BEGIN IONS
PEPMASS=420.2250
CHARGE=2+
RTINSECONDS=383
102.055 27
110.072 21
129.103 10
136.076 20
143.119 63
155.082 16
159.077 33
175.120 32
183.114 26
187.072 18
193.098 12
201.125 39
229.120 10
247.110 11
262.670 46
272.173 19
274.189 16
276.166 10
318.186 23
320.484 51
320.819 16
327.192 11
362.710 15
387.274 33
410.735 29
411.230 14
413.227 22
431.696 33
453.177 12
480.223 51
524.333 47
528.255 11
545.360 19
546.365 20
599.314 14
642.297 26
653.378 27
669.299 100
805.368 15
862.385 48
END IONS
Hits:
* DAEHIVR: 0.99
Theoretical neutral mass: 838.4297 Da | Explained intensity: 34% | Organism: Acididesulfobacillus acetoxydans | Neutral mass: 838.435 Da | Order taken from the database: none
Annotation: 175.120: y1; 274.189: y2; 387.274: y3; 524.333: y4; 262.670: y4(2+); 653.378: y5; 327.192: y5(2+); 362.710: y6(2+); 187.072: b2; 453.177: b4; 318.186: y5-H2O(2+); 159.077: a2; 102.055: Imm-E; 110.072: Imm-H

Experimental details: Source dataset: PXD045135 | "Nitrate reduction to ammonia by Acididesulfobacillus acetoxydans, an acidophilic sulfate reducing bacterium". Sample source (organism): Acididesulfobacillus acetoxydans. Cells sonicated, proteins reduced, alkylated, captured by protein aggregation capture, trypsin digested, C8 cleanup; nanoLC EASY-nLC1000 C18 50 min gradient, Orbitrap Exploris 480 DDA, MaxQuant LFQ. Digestion protease: trypsin. Acquisition details: instrument Orbitrap Exploris 480, fragmentation HCD.